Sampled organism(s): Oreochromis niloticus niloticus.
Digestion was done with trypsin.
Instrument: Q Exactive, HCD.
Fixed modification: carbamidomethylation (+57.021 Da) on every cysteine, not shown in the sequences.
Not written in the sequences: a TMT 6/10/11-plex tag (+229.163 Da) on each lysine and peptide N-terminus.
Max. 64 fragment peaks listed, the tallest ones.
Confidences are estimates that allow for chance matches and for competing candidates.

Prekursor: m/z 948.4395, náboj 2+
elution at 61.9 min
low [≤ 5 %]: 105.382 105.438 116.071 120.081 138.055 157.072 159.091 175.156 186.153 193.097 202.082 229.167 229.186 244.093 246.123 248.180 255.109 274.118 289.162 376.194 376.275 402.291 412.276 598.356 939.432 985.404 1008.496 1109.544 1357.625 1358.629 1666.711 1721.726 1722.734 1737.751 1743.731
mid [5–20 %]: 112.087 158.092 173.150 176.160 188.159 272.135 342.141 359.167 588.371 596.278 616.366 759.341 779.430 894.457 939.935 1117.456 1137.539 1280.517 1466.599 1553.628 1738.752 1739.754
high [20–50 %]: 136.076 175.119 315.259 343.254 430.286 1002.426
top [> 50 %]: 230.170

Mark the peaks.
175.12 = y1 | 289.16 = y2 | 376.19 = y3 | 596.28 = y5 | 759.34 = y6 | 1002.43 = y8 | 1117.46 = y9 | 1280.52 = y10 | 1466.60 = y11 | 1553.63 = y12 | 343.25 = b1 | 430.29 = b2 | 616.37 = b3 | 779.43 = b4 | 894.46 = b5 | 1008.50 = b6 | 1137.54 = b7 | 1357.63 = b9 | 158.09 = y1-NH3 | 272.14 = y2-NH3 | 359.17 = y3-NH3 | 985.40 = y8-NH3 | 412.28 = b2-H2O | 598.36 = b3-H2O | 315.26 = a1 | 402.29 = a2 | 588.37 = a3 | 1109.54 = a7 | 939.43 = precursor-H2O++ | 939.94 = precursor-NH3++ | 202.08 = internal-SN | 244.09 = internal-NE | 246.12 = internal-SW-CO | 274.12 = internal-SW | 112.09 = immonium R-NH3 | 136.08 = immonium Y | 159.09 = immonium W | 230.17 = tag ion | 1358.63 = b9 iso1

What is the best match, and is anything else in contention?
1. ISWYDNEYGYSNR 99%

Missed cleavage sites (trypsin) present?
None present.

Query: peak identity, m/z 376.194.
The peak at m/z 376.194 is assigned to y3, which represents the last 3 residues (SNR), charge 1+.